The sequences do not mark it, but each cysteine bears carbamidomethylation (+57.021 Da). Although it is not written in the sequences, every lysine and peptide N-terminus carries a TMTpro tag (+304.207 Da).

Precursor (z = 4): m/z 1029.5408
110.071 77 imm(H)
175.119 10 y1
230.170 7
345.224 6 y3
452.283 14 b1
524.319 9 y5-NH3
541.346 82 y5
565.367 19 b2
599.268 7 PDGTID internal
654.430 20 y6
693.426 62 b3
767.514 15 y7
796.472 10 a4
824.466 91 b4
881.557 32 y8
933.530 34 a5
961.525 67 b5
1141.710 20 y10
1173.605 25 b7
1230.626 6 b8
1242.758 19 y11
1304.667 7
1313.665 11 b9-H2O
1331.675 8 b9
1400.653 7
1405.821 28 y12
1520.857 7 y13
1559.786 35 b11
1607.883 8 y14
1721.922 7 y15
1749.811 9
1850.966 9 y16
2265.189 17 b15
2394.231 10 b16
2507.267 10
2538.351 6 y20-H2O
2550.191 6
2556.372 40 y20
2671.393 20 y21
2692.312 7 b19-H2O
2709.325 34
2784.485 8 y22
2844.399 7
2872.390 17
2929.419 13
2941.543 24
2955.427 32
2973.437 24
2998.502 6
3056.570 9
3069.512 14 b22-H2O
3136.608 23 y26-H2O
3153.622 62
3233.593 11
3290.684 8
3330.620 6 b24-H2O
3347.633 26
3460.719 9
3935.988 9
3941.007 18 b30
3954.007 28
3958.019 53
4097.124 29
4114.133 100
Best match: FLQMHPDGTIDGTKDENSDYTLFNLIPVGLR
Confidence: 99%
PTMs: only the fixed ones
Elemental formula: C172[13C]14H290N42[15N]4O56S
Matched intensity: 62%
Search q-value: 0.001
Protein: Fibroblast growth factor 12 (Fgf12, P61150)
Position in protein: 84-114
Observed mass: 4114.134 Da
Order not fixed by the main ion series: P6-D7, G12-D15, L22-F23, P27-V28, G29-L30

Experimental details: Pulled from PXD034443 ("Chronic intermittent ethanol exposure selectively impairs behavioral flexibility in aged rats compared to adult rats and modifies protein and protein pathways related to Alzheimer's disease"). Source organism: Rattus norvegicus. Sample conditions: material: hippocampus; time: young adult (8 weeks old at start); tmt mix: ethanol gavage and water gavage rats; fraction: 13. The protein sample was treated with trypsin for digestion. The peptides were measured on Q Exactive HF.